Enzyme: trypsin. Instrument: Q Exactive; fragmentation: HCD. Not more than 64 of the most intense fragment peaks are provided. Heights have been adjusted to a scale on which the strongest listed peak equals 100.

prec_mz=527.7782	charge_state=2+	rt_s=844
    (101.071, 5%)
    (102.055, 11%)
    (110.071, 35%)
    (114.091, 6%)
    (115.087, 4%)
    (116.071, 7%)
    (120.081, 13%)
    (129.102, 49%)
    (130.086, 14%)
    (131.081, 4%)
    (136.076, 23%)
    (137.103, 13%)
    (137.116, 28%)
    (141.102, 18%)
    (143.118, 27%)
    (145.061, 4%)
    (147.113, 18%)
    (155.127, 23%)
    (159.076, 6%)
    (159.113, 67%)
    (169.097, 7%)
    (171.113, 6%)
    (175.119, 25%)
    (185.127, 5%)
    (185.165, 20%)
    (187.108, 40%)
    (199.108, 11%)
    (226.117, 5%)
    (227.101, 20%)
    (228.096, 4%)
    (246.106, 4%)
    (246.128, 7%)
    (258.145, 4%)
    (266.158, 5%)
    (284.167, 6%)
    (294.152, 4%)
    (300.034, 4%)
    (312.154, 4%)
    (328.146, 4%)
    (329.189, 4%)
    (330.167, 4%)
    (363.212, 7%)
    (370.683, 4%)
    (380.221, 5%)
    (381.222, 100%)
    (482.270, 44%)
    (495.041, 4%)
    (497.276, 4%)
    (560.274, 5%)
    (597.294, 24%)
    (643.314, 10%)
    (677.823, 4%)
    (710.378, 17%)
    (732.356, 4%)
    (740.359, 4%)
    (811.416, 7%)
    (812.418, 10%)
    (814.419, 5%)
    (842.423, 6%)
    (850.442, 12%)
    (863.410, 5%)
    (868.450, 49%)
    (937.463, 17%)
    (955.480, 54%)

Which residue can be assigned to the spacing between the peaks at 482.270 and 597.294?
The step is 115.024; aspartate (D) has residue mass 115.027 and matches it.

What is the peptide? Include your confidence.
#1 VSGTLDTPEK[Label:13C(6)15N(2)] (99%)

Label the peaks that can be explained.
381.222	y3
159.113	a2
955.480	y9
868.450	y8
482.270	y4
187.108	b2
137.116	y1-H2O
597.294	y5
155.127	y1
227.101	int PE
710.378	y6
937.463	y9-H2O
850.442	y8-H2O
102.055	imm E
199.108	int TP
169.097	b2-H2O
363.212	y3-H2O
811.416	y7
171.113	int TP-CO
284.167	y2
159.076	int GT
266.158	y2-H2O
226.117	b3-H2O
131.081	int GT-CO
330.167	int TLD
145.061	int SG
246.106	int SGT
312.154	int TLD-H2O
228.096	int SGT-H2O

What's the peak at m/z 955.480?
The peak at m/z 955.480 is assigned to y9, which represents the last 9 residues (SGTLDTPEK), charge 1+.

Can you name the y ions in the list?
y1, y2, y3, y4, y5, y6, y7, y8 and y9.